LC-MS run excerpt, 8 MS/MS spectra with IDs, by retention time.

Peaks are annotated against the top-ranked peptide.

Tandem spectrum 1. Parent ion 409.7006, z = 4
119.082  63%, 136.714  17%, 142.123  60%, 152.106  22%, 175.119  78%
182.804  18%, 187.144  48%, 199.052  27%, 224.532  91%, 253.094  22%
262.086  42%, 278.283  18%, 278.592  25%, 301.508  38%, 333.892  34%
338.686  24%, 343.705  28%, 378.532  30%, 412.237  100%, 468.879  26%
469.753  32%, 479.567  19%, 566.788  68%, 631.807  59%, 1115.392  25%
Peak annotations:
mz,ion
175.119,y1+ +R
343.705,y6++
412.237,y7++ +H
469.753,y8++ +D
566.788,y10++ +GH
187.144,a2+
Candidates: {"LTC[+57.0215]EGHDHANAVRR": 0.90}
Mass error: +2.3 ppm
Bond coverage: 5 of 13

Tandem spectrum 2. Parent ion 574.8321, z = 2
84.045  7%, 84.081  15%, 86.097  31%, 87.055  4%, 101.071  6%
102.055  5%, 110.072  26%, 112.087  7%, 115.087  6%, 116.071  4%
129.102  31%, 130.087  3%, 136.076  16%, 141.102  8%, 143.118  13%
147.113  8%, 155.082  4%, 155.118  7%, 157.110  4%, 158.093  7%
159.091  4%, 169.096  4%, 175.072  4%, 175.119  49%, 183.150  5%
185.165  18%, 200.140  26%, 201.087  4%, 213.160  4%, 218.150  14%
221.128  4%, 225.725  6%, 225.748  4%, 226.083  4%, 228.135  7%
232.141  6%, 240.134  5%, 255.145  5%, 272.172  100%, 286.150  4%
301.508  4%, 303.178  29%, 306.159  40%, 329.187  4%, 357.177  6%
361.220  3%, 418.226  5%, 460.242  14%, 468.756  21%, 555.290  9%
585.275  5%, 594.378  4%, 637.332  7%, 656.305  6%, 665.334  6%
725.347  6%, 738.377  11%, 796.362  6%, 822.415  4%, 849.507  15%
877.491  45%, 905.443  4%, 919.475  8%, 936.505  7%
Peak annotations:
mz,ion
175.119,y1+ +R
272.172,y2+ +P
555.290,y5+ +PGE
936.505,y9+
468.756,y9++
213.160,b2+ +VL
594.378,b6+
877.491,b9+ +PGE
157.110,y1-H2O+
158.093,y1-NH3+
255.145,y2-NH3+
919.475,y9-NH3+
460.242,y9-NH3++
185.165,a2+
141.102,int PA-CO
155.082,int PG
169.096,int PA
84.045,immonium E-H2O
86.097,immonium L/I
102.055,immonium E
112.087,immonium R-NH3
Candidates: {"VLPAGRPGEPR": 0.90}
Mass error: +3.0 ppm
Bond coverage: 4 of 10

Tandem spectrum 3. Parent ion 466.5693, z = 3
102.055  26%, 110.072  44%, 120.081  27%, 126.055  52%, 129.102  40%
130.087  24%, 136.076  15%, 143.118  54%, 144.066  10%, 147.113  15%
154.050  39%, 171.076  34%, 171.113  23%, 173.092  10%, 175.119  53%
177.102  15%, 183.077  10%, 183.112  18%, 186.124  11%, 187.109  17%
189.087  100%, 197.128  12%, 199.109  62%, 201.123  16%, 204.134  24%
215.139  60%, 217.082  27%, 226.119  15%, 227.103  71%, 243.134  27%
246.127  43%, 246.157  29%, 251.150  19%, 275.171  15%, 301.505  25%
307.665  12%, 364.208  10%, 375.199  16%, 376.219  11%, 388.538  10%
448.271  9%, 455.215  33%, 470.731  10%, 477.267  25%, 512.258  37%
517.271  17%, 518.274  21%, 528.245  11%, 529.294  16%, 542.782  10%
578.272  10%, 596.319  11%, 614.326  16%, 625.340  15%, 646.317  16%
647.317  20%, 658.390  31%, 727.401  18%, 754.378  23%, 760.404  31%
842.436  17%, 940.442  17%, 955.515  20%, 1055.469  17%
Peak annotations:
mz,ion
147.113,y1+ +K
204.134,y2+ +G
275.171,y3+ +A
376.219,y4+ +T
477.267,y5+ +T
614.326,y6+ +H
307.665,y6++
364.208,y7++ +I
842.436,y8+ +D
955.515,y9+ +I
542.782,y10++ +E
217.082,b2+ +SE
129.102,y1-H2O+
130.087,y1-NH3+
186.124,y2-H2O+
187.109,y2-NH3+
596.319,y6-H2O+
647.317,y12-NH3++
189.087,a2+
455.215,int PEID
102.055,immonium E
110.072,immonium H
Candidates: {"SEPEIDIHTTAGK": 0.99}
Mass error: +1.9 ppm
Bond coverage: 11 of 12

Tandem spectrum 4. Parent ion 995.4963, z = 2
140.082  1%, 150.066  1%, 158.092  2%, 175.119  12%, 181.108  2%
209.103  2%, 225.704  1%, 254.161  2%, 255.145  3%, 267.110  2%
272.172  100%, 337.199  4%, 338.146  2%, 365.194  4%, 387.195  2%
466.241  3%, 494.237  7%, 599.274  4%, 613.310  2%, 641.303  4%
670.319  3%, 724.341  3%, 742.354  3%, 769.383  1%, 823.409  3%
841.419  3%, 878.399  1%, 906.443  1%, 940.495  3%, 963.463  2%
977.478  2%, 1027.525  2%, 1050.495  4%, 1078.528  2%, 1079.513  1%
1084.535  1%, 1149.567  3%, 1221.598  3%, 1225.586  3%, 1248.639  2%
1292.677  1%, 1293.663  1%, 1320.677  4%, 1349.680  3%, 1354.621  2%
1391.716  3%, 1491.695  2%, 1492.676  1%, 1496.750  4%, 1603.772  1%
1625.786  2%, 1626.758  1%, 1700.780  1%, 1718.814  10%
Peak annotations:
mz,ion
175.119,y1+ +R
272.172,y2+ +P
387.195,y3+ +D
599.274,y5+ +PD
670.319,y6+ +A
769.383,y7+ +V
906.443,y8+ +H
963.463,y9+ +G
1050.495,y10+ +S
1149.567,y11+ +V
1248.639,y12+ +V
1349.680,y13+ +T
1496.750,y14+ +F
1625.786,y15+ +E
365.194,b4+
494.237,b5+ +E
641.303,b6+ +F
742.354,b7+ +T
841.419,b8+ +V
940.495,b9+ +V
1027.525,b10+ +S
1084.535,b11+ +G
1221.598,b12+ +H
1320.677,b13+ +V
1391.716,b14+ +A
1603.772,b16+ +PD
1718.814,b17+ +D
158.092,y1-NH3+
254.161,y2-H2O+
255.145,y2-NH3+
724.341,b7-H2O+
823.409,b8-H2O+
1700.780,b17-H2O+
337.199,a4+
466.241,a5+
613.310,a6+
1292.677,a13+
181.108,int AH-CO
209.103,int AH
267.110,int HE
338.146,int AHE
Candidates: {"GVAHEFTVVSGHVAPDDPR": 0.99}
Mass error: +3.8 ppm
Bond coverage: 14 of 18

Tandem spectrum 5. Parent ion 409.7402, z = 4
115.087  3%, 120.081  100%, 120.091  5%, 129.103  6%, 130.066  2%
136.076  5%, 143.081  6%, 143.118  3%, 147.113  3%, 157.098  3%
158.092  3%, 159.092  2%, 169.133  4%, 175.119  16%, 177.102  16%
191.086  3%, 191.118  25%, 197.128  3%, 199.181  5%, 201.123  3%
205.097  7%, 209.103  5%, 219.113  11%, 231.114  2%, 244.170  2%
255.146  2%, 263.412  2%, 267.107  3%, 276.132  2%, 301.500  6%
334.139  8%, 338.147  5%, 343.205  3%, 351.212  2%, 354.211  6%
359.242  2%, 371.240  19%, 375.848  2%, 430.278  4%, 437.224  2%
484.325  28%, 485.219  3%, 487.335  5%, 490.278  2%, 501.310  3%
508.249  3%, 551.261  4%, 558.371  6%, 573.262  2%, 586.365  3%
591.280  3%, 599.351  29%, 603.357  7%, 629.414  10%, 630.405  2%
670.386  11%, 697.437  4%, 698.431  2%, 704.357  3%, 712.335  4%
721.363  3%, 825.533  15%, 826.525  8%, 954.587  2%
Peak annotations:
mz,ion
147.113,y1+ +K
487.335,y4+ +ALR
244.170,y4++
558.371,y5+ +A
629.414,y6+ +A
825.533,y8+ +PV
954.587,y9+ +E
157.098,b2+ +VG
129.103,a2+
276.132,int GFA
338.147,int AHE
120.081,immonium F
Candidates: {"VGFAVAHEPVAAALRK": 0.90}
Mass error: +3.7 ppm
Bond coverage: 7 of 15

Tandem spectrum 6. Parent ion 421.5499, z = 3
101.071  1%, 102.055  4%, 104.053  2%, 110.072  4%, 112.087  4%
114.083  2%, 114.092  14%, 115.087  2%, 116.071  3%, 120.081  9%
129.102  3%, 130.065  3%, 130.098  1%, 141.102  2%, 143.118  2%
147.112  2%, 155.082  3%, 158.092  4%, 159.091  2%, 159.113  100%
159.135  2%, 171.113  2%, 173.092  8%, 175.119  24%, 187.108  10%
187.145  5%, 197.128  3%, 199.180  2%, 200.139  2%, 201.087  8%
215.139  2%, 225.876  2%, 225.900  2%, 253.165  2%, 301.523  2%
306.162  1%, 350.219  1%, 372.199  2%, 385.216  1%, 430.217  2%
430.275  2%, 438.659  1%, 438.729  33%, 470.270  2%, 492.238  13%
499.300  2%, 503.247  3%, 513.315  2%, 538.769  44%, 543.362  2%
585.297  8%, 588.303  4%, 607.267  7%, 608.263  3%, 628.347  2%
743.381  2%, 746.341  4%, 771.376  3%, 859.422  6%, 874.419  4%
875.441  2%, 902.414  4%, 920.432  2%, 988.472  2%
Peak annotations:
mz,ion
175.119,y1+ +R
306.162,y2+ +M
492.238,y3+ +W
607.267,y4+ +D
438.729,y6++ +LR
503.247,y7++ +E
538.769,y8++ +A
588.303,y9++ +V
187.108,b2+ +SV
158.092,y1-NH3+
746.341,y5-NH3+
859.422,y6-NH3+
430.217,y6-NH3++
988.472,y7-NH3+
159.113,a2+
143.118,int VA-CO
171.113,int VA
173.092,int AE-CO
201.087,int AE
470.270,int AELR
102.055,immonium E
104.053,immonium M
112.087,immonium R-NH3
159.091,immonium W
Candidates: {"SVAELRDWMR": 0.99}
Mass error: +3.3 ppm
Bond coverage: 8 of 9

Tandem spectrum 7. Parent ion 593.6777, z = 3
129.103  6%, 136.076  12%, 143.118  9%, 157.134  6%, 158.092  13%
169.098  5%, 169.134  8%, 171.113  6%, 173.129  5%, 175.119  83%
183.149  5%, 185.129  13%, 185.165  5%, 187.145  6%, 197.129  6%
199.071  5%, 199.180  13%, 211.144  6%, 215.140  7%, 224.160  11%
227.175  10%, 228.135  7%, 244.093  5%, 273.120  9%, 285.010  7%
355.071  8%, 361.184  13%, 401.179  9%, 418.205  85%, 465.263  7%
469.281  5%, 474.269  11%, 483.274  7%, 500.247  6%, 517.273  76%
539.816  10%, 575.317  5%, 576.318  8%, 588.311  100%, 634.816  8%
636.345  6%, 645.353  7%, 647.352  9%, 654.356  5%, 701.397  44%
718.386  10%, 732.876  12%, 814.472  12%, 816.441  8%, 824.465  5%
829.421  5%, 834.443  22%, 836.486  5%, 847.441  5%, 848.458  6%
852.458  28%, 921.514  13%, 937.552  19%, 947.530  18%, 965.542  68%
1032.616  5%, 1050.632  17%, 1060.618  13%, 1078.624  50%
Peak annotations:
mz,ion
175.119,y1+ +R
361.184,y3+ +AD
418.205,y4+ +G
517.273,y5+ +V
588.311,y6+ +A
701.397,y7+ +L
814.472,y8+ +L
654.356,b6+
852.458,b8+ +PT
965.542,b9+ +L
483.274,b9++
1078.624,b10+ +L
539.816,b10++
158.092,y1-NH3+
273.120,y2-NH3+
401.179,y4-NH3+
500.247,y5-NH3+
636.345,b6-H2O+
834.443,b8-H2O+
947.530,b9-H2O+
474.269,b9-H2O++
1060.618,b10-H2O+
824.465,a8+
937.552,a9+
1050.632,a10+
143.118,int AV-CO
157.134,int LA-CO
171.113,int AV
183.149,int LP-CO
185.129,int LA
187.145,int TL-CO
197.129,int TL-H2O
199.180,int LL-CO
211.144,int LP
215.140,int TL
227.175,int LL
228.135,int AVG
244.093,int GAD
Candidates: {"ETGPRLPTLLLAVGADR": 0.99}
Mass error: +3.5 ppm
Bond coverage: 9 of 16

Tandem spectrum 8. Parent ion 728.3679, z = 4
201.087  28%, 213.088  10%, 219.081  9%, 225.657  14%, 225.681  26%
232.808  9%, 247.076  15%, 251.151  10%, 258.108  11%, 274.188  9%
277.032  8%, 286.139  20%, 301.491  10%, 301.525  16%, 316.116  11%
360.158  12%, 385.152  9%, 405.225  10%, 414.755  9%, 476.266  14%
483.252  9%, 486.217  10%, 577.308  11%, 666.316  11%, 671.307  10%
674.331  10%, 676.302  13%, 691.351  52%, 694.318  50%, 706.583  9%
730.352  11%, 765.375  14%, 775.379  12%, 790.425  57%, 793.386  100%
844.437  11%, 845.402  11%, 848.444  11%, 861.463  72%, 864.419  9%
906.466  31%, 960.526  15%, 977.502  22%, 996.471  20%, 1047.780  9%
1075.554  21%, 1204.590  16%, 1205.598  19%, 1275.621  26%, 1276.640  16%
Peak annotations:
mz,ion
274.188,y2+ +VR
405.225,y3+ +M
476.266,y4+ +A
577.308,y5+ +T
691.351,y6+ +N
790.425,y7+ +V
861.463,y8+ +A
960.526,y9+ +V
1075.554,y10+ +D
1204.590,y11+ +E
1275.621,y12+ +A
251.151,b2+ +LH
694.318,b7+
793.386,b8+ +V
906.466,b9+ +L
977.502,b10+ +A
1276.640,b13+ +EGL
674.331,y6-NH3+
844.437,y8-NH3+
676.302,b7-H2O+
775.379,b8-H2O+
666.316,a7+
201.087,int AE
219.081,int DM-CO
247.076,int DM
258.108,int EGA
286.139,int DAV
316.116,int AED
360.158,int LDM
1205.598,y11+ M+1
Candidates: {"LHEGADAVLAEGLDMLAEDVAVNTAMVR": 0.99}
Mass error: +5.6 ppm
Bond coverage: 17 of 27

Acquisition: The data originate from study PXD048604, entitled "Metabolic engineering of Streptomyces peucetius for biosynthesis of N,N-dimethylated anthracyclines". Sample source (organism): Streptomyces peucetius subsp. caesius. The protease used was trypsin. These are HCD spectra acquired on Q Exactive HF.